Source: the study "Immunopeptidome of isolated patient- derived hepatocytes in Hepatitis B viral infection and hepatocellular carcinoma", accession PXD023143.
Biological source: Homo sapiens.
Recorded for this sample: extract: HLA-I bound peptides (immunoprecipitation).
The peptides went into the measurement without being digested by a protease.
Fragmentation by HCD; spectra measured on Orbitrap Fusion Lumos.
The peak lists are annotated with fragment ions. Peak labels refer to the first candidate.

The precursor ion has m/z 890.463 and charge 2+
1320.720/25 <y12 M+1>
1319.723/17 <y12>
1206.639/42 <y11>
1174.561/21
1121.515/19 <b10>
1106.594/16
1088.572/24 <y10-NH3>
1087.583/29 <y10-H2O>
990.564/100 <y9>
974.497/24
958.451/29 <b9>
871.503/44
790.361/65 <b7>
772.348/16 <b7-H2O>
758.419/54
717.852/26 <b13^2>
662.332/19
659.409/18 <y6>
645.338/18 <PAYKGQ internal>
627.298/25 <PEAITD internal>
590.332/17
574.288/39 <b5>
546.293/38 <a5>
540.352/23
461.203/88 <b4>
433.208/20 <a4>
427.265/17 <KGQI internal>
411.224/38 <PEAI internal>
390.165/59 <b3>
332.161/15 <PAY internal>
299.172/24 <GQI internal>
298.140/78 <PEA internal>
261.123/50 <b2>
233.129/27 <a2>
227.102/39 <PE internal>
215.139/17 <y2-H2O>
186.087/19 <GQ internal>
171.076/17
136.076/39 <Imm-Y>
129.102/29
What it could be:
1) YPEAITDPAYKGQILT | probable
PTMs: none
Calculated mass: 1778.9091 Da
Backbone bonds with an ion: 8 of 15
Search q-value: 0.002
Protein: Carbamoyl-phosphate synthase [ammonia], mitochondrial (CPS1, P31327)
Order taken from the database: Y1-P2, T6-D7, P8-A9, K11-Q13, I14-T16